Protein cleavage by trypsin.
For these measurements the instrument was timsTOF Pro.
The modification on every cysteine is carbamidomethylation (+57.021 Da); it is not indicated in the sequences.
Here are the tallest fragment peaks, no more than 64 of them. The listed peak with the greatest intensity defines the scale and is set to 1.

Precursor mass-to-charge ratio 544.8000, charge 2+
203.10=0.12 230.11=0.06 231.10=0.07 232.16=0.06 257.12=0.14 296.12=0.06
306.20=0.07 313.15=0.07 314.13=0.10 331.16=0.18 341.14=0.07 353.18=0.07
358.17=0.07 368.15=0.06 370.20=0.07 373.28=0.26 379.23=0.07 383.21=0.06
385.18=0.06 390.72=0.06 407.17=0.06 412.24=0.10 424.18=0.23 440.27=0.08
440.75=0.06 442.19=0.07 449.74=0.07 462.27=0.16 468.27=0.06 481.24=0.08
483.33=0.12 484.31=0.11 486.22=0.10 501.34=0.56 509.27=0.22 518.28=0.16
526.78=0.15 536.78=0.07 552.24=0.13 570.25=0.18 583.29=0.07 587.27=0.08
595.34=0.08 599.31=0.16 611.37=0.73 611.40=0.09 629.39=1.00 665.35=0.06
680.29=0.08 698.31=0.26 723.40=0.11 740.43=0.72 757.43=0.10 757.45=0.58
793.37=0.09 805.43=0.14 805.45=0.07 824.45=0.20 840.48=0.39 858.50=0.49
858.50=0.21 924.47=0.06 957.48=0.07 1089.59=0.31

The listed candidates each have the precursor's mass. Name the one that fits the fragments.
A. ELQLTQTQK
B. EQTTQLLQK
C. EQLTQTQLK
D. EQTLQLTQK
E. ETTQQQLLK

E; ETTQQQLLK.

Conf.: 0.99
Interpreted peaks:
* 373.28 = y3
* 501.34 = y4
* 629.39 = y5
* 757.45 = y6
* 379.23 = y6²⁺
* 858.50 = y7
* 231.10 = b2
* 483.33 = y4-H2O
* 484.31 = y4-NH3
* 740.43 = y6-NH3
* 442.19 = b4-H2O
* 570.25 = b5-H2O
* 698.31 = b6-H2O
* 924.47 = b8-H2O
* 203.10 = a2
* 313.15 = int TTQ-H2O
* 331.16 = int TTQ